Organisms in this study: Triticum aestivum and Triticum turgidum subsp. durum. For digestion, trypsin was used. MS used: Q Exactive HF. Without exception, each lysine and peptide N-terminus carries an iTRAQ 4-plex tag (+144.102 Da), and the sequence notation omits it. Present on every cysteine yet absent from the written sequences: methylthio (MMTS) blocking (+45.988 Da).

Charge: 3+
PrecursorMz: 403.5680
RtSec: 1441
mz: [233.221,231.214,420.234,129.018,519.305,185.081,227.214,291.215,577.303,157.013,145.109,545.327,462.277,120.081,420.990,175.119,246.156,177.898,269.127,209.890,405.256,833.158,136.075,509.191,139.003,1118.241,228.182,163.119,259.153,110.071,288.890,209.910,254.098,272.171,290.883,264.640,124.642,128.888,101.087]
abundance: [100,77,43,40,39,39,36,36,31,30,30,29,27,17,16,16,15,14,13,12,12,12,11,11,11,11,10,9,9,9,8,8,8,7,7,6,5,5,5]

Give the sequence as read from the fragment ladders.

The precursor at m/z 403.5680 with charge 3+ has a neutral mass of 1207.682 Da.

With water plus a proton (19.018) as the starting point, the y ladder from the C-terminus reads:
y1 291.215: +272.197 = K(+144.10)
y2 405.256: +114.041 = N
y3 462.277: +57.021 = G
y4 577.303: +115.026 = D
Taking the last y ion from MH+ leaves 631.39 = residues not identified by this step

From the N-terminus, the b series, with one proton (1.007) as its origin:
b2 420.234: +419.227 = perhaps F + Q, after taking off the terminal +144.10 (order unknown)
b3 519.305: +99.071 = V

Given the precursor mass, the b ion at 519.305 and the y ion at 577.303 break bonds that are 113.09 apart: L/I

That gives [gap 419.227]VLDGNK; these steps do not settle the rest. Leu and Ile weigh the same, so both are written L.

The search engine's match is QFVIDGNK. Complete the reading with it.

[iTRAQ4plex]-QF accounts for the 419.227 gap (calc. 419.229).
Its calculated mass is 1207.680 Da, and the precursor gives 1207.682.

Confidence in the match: 99%
Peak labels:
* 120.081 = immonium F
* 145.109 = cleaved tag
* 291.215 = y1
* 405.256 = y2
* 420.234 = b2
* 462.277 = y3
* 519.305 = b3
* 577.303 = y4